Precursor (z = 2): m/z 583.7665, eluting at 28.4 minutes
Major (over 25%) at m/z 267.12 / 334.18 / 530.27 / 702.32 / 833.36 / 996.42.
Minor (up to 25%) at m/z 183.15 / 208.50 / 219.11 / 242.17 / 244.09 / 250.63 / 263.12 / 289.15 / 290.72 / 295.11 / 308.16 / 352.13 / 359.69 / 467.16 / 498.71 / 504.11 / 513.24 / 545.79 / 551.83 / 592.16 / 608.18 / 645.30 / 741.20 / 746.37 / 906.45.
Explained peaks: 267.12 = int. YM-CO; 295.11 = int. YM; 334.18 = b3; 352.13 = int. YMG; 467.16 = int. YMGD; 498.71 = y9++; 513.24 = y5-NH3; 530.27 = y5; 645.30 = y6; 702.32 = y7; 833.36 = y8; 996.42 = y9
ID: GIYMGDPNGSR
Match probability: 99%
Mods: none
Calculated monoisotopic mass: 1165.5186 Da
Matched intensity: 81%
Source protein: Putative ER membrane protein (CTHT_0037980, G0S890)
Neutral mass: 1165.518 Da
Order taken from the database: G1-I2, P7-R11

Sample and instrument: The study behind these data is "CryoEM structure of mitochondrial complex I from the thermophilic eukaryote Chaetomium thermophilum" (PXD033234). This one is from Thermochaetoides thermophila. Recorded for this sample: material: purified mitochondrial complex I. The protease used was trypsin. For these measurements the instrument was Orbitrap Fusion Lumos and fragmentation was done by HCD.